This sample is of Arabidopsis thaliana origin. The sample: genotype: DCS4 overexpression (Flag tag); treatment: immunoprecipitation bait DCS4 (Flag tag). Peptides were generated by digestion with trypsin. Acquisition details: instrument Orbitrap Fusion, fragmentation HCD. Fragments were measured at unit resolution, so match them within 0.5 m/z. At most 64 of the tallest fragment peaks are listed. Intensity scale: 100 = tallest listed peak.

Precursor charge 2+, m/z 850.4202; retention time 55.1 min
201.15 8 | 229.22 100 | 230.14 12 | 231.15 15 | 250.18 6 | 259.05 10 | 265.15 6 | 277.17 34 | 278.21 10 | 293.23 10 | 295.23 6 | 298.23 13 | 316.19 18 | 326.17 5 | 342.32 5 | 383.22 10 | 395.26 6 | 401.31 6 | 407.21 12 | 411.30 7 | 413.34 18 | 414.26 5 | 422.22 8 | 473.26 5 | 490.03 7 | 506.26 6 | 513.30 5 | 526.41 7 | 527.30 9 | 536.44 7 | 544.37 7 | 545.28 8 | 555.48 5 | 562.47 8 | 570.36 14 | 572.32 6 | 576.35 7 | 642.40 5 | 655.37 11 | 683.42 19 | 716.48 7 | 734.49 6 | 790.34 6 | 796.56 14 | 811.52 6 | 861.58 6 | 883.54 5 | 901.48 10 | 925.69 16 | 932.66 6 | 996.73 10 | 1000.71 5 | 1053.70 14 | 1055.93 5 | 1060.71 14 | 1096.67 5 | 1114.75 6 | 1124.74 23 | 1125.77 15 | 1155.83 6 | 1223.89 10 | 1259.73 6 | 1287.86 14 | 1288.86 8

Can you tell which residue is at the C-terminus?
Leucine or isoleucine, symbol L/I.

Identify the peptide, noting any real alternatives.
#1 AVHDM[Oxidation]IIEAGAYPSPL, probability 99%

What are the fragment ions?
229.22 = y2, 298.23 = y3-H2O, 316.19 = y3, 413.34 = y4, 414.26 = y4+i, 527.30 = b10²⁺, 570.36 = b5, 576.35 = y5, 655.37 = a6, 683.42 = b6, 796.56 = b7, 925.69 = b8, 996.73 = b9, 1053.70 = b10, 1096.67 = a11, 1124.74 = b11, 1125.77 = b11+i, 1287.86 = b12, 1288.86 = b12+i